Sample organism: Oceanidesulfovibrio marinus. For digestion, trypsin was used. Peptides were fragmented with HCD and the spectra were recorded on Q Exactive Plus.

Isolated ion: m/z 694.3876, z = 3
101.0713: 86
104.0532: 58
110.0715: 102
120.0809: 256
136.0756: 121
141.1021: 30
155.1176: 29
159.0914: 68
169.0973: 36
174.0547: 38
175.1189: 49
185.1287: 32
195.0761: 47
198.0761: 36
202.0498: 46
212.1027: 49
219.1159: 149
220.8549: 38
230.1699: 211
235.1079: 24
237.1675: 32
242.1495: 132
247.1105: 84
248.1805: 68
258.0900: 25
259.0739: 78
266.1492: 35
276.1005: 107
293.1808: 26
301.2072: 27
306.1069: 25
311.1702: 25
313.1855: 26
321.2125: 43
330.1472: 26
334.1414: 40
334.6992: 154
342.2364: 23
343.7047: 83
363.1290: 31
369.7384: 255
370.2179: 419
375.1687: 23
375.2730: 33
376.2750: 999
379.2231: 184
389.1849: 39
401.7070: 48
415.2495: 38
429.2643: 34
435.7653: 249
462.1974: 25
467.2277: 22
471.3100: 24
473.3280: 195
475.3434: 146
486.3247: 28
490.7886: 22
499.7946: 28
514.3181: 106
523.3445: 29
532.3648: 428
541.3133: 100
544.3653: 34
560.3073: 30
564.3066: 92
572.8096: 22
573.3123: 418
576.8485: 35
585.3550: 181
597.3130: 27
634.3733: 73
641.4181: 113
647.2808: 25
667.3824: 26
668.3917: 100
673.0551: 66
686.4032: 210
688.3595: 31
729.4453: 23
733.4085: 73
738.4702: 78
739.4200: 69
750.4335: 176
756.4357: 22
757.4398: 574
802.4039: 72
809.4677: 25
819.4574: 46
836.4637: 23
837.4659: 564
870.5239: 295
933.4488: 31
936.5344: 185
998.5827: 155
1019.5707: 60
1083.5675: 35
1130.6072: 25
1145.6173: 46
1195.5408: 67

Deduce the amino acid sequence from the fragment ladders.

Precursor m/z 694.3876, charge 3+, neutral mass 2080.141 Da.

y ladder, read from the C-terminal end, beginning with water plus a proton (19.018):
y1 376.2750: +357.2572 = K(+229.16)
y2 475.3434: +99.0684 = V
y3 532.3648: +57.0214 = G
y ion 750.4335: +218.0687 = perhaps A + M(+15.99), or M + S (order unknown)
y ion 837.4659: +87.0324 = S
y ion 936.5344: +99.0685 = V
y ion 1083.5675: +147.0331 = M(+15.99)
How far from the last y ion to MH+? 997.58 = residues not identified by this step

b fragments, read from the N-terminus, starting with one proton (1.007):
b1 301.2072: +300.1999 = A with the terminal +229.16
b2 415.2495: +114.0423 = N
b3 514.3181: +99.0686 = V
b4 585.3550: +71.0369 = A
b5 686.4032: +101.0482 = T
b6 757.4398: +71.0366 = A
b7 870.5239: +113.0841 = L/I
b8 998.5827: +128.0588 = Q
b9 1145.6173: +147.0346 = M(+15.99)

These singly charged ions give only part of the sequence: [+229.1629]-ANVATALQM[+15.9949]VS(218.0687 Da)GVK[+229.1629]. Mass does not tell L from I, so L stands for either.

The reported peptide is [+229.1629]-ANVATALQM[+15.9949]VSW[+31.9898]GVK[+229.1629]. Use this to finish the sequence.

218.0687 = W[+31.9898] (calculated 218.069)
The whole peptide comes to 2080.139 Da, against 2080.141 measured.

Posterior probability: 90%
Fragment ions: 101.0713 -> imm Q, 104.0532 -> imm M, 159.0914 -> imm W, 185.1287 -> internal AL, 219.1159 -> internal M[+15.9949]V-CO, 230.1699 -> tag ion, 242.1495 -> internal LQ, 247.1105 -> internal M[+15.9949]V, 276.1005 -> internal QM[+15.9949], 301.2072 -> b1, 306.1069 -> internal SW[+31.9898], 313.1855 -> internal ALQ, 334.1414 -> internal M[+15.9949]VS, 363.1290 -> internal SW[+31.9898]G, 375.1687 -> internal QM[+15.9949]V, 376.2750 -> y1, 389.1849 -> internal LQM[+15.9949], 415.2495 -> b2, 462.1974 -> internal VSW[+31.9898]G, 475.3434 -> y2, 486.3247 -> a3, 514.3181 -> b3, 532.3648 -> y3, 585.3550 -> b4, 597.3130 -> y8-H2O++, 668.3917 -> b5-H2O, 673.0551 -> p-CH4SO+++, 686.4032 -> b5, 729.4453 -> a6, 733.4085 -> y4-NH3, 750.4335 -> y4, 757.4398 -> b6, 819.4574 -> y5-H2O, 837.4659 -> y5, 870.5239 -> b7, 936.5344 -> y6, 998.5827 -> b8, 1019.5707 -> y7-CH4SO, 1083.5675 -> y7, 1145.6173 -> b9